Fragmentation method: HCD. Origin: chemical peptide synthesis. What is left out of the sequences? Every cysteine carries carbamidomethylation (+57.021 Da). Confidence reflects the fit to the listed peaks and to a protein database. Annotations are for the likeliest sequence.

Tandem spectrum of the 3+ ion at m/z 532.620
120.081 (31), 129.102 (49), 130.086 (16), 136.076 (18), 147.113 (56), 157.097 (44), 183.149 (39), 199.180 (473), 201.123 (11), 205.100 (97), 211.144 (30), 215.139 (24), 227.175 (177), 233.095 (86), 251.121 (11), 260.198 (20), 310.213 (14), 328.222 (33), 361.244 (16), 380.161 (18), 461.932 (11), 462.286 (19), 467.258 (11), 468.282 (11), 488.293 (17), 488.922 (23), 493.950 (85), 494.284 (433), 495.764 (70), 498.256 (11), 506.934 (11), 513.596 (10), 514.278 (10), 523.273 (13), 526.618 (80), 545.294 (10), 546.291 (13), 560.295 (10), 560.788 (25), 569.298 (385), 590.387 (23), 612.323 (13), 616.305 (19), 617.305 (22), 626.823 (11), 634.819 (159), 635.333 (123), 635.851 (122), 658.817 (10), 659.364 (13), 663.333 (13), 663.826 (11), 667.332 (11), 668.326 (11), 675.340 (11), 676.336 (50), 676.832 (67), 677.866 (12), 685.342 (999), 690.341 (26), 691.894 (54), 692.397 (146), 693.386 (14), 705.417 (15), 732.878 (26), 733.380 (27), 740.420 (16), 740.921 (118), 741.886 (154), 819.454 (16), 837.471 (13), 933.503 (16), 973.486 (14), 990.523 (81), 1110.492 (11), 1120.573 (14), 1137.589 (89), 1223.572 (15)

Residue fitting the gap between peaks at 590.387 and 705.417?
Delta = 115.030; match: aspartate (D) (residue mass 115.027).

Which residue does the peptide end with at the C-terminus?
Residue: lysine (K).

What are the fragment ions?
685.342 y12 2+ | 199.180 a2 | 569.298 y10 2+ | 227.175 b2 | 634.819 y11 2+ | 741.886 y13 2+ | 205.100 int TM-CO | 1137.589 y10 | 233.095 int TM | 990.523 y9 | 526.618 precursor-H2O 3+ | 495.764 y9 2+ | 676.832 y12-NH3 2+ | 147.113 y1 | 676.336 y12-H2O 2+ | 129.102 y1-H2O | 328.222 b3 | 120.081 immonium F | 733.380 y13-H2O 2+ M+1 | 732.878 y13-H2O 2+ | 560.788 y10-NH3 2+ | 215.139 int IT | 590.387 y5 | 260.198 y2 | 380.161 int TMF | 933.503 y8 | 361.244 y3 | 819.454 y7 | 130.086 y1-NH3 | 705.417 y6 | 1120.573 y10-NH3 | 310.213 b3-H2O | 973.486 y9-NH3 | 467.258 y8 2+ | 560.295 y10-H2O 2+

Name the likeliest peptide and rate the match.
IITMFGNNDKTTLK (confidence 99%)

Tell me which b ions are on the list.
b2 and b3.

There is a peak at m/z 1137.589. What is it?
The peak at m/z 1137.589 belongs to y10, i.e. the last 10 residues (FGNNDKTTLK), charge 1+.

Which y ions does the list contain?
y1, y2, y3, y5, y6, y7, y8, y9, y10, y11, y12 and y13.

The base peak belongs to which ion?
The peak at m/z 685.342 is assigned to y12 2+, which represents the last 12 residues (TMFGNNDKTTLK), charge 2+.